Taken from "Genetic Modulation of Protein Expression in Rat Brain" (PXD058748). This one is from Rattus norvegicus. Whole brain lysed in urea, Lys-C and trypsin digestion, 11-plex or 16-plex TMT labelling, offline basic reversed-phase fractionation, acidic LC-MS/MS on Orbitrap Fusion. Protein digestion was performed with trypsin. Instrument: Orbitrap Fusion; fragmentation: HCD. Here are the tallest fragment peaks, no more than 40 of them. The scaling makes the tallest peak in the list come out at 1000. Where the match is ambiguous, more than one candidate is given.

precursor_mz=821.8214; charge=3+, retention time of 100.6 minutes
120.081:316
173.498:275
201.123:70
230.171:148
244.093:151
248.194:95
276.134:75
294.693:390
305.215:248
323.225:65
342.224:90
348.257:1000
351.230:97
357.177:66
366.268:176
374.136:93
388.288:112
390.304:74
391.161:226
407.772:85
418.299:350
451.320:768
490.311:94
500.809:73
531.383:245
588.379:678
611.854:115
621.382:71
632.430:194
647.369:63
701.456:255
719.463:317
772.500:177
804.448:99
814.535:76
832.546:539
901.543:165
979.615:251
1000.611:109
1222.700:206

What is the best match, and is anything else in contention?
(+304.21)-LLTSLFQDLQVEALHK(+304.21)
Chance of being right: 99%
Other candidates: none in contention

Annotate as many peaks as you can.
451.320 (y_1), 588.379 (y_2), 832.546 (b_5), 294.693 (y_2²⁺), 418.299 (b_1), 719.463 (b_4), 120.081 (F immonium), 979.615 (b_6), 305.215 (intact tag), 531.383 (b_2), 391.161 (int(FQD)), 1222.700 (b_8), 632.430 (b_3), 772.500 (y_4), 901.543 (y_5), 244.093 (int(QD)), 1000.611 (y_6), 814.535 (b_5-H2O), 276.134 (int(FQ)), 390.304 (a_1), 500.809 (y_6²⁺), 621.382 (y_8²⁺), 201.123 (int(SL)), 357.177 (int(QDL))

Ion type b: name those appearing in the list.
b1, b2, b3, b4, b5, b6 and b8.

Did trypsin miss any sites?
No site was missed.

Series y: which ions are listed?
y1, y2, y4, y5, y6 and y8.